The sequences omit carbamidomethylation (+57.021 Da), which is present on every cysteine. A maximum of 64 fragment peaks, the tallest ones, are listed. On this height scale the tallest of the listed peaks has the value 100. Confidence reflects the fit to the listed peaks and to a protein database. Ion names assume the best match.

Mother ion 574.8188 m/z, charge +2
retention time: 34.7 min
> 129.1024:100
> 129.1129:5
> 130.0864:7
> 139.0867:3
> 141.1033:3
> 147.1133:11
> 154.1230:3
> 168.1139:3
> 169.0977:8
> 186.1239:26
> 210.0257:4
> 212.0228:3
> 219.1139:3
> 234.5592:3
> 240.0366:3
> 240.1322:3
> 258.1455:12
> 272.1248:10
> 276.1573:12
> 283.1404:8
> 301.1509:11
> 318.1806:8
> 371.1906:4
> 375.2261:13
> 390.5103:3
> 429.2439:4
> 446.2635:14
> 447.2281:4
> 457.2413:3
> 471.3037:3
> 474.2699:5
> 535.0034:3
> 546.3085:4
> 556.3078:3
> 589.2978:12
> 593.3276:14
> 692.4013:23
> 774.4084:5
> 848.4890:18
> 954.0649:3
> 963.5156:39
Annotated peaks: 147.1133 [y1 +K] | 276.1573 [y2 +E] | 375.2261 [y3 +V] | 446.2635 [y4 +A] | 593.3276 [y5 +F] | 692.4013 [y6 +V] | 848.4890 [y8 +GV] | 963.5156 [y9 +D] | 546.3085 [y10^2 +K] | 186.1239 [b2 +GK] | 301.1509 [b3 +D] | 457.2413 [b5 +GV] | 556.3078 [b6 +V] | 774.4084 [b8 +FA] | 129.1024 [y1-H2O] | 130.0864 [y1-NH3] | 258.1455 [y2-H2O] | 168.1139 [b2-H2O] | 169.0977 [b2-NH3] | 283.1404 [b3-H2O] | 429.2439 [a5] | 219.1139 [int FA] | 272.1248 [int DGV] | 318.1806 [int VFA] | 371.1906 [int DGVV] | 447.2281 [int FAVE]
Call: GKDGVVFAVEK, probability 0.99
Modifications: none
Bonds covered: 9 of 10
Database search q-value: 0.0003
Observed mass: 1147.623 Da
Residues whose order the peaks leave open: G4-V5

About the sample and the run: Proteins were subjected to digestion with trypsin. Note that the data were acquired on Q Exactive with HCD fragmentation.